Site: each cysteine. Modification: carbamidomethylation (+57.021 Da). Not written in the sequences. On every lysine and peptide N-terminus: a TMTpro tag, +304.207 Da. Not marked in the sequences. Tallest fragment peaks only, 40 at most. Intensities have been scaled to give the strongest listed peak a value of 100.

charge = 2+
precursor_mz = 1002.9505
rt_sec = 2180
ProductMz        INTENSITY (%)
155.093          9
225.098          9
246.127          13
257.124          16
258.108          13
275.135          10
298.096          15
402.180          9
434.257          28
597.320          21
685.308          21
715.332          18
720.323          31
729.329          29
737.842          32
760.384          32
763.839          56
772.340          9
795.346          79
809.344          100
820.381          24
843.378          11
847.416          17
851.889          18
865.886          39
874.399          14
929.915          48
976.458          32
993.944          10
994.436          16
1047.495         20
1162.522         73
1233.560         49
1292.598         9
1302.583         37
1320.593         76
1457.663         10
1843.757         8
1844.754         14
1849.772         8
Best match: EYYSEADASHCIQQ
Reliability: 0.99
Chemical formula: C79[13C]7H126N20[15N]2O31S
Calculated mass: 2003.8856 Da
Precursor error: +0.4 ppm
Backbone bonds with an ion: 13 of 13
Measured neutral mass: 2003.886 Da
Cleavage: one end was not made by the enzyme
Identified fragments:
| m/z | ion |
|---|---|
| 225.098 | SH internal |
| 257.124 | y2-H2O |
| 258.108 | y2-NH3 |
| 275.135 | y2 |
| 298.096 | HC internal |
| 402.180 | CIQ internal |
| 434.257 | b1 |
| 597.320 | b2 |
| 685.308 | y5 |
| 720.323 | b10-H2O^2 |
| 729.329 | b10^2 |
| 760.384 | b3 |
| 772.340 | y6 |
| 809.344 | b11^2 |
| 843.378 | y7 |
| 847.416 | b4 |
| 865.886 | b12^2 |
| 929.915 | b13^2 |
| 976.458 | b5 |
| 993.944 | precursor-H2O^2 |
| 994.436 | precursor-NH3^2 |
| 1047.495 | b6 |
| 1162.522 | b7 |
| 1233.560 | b8 |
| 1292.598 | a9 |
| 1302.583 | b9-H2O |
| 1320.593 | b9 |
| 1457.663 | b10 |

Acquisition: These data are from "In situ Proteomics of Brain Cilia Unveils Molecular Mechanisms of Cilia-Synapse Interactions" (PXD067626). Taxonomy: Mus musculus. Proteins were cut into peptides with trypsin. The experiment used HCD for fragmentation.